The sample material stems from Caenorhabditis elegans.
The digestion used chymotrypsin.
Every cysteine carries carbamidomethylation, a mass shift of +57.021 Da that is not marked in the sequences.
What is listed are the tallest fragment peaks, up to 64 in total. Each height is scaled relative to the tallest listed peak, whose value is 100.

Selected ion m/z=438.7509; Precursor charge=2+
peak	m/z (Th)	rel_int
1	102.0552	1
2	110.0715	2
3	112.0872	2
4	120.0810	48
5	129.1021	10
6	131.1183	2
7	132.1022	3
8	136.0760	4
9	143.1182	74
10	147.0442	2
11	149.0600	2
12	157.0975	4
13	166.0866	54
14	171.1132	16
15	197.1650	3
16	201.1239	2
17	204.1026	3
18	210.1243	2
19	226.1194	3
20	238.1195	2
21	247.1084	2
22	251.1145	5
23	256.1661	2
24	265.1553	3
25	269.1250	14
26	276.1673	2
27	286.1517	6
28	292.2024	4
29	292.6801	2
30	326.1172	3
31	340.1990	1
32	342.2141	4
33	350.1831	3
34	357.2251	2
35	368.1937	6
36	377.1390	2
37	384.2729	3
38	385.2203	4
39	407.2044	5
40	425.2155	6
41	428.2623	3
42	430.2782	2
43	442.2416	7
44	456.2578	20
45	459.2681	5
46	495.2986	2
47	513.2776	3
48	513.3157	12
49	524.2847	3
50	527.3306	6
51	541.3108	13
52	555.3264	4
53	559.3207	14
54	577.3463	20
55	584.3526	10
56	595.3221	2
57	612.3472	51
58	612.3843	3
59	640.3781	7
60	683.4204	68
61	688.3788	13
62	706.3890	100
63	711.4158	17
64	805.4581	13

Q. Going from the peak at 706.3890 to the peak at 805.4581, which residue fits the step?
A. The residue mass of valine (V) is 99.0684, which matches the gap of 99.0691.

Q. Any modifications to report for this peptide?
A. No reportable modification.

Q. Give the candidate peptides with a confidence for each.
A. AVERVGVF, probability 0.99

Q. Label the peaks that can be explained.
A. Imm-E at 102.06 | Imm-R-NH3 at 112.09 | Imm-F at 120.08 | internal-VG-CO at 129.10 | a2 at 143.12 | internal-VG at 157.10 | y1 at 166.09 | b2 at 171.11 | internal-VGV at 256.17 | y2 at 265.16 | internal-ER at 286.15 | internal-VER at 385.22 | a4 at 428.26 | internal-ERVG at 442.24 | b4 at 456.26 | a5 at 527.33 | b5 at 555.33 | y5 at 577.35 | a6 at 584.35 | b6-NH3 at 595.32 | b6 at 612.35 | a7 at 683.42 | y6-H2O at 688.38 | y6 at 706.39 | b7 at 711.42 | y7 at 805.46

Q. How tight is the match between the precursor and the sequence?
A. The deviation from the calculated m/z of 438.7505 is +0.8 ppm.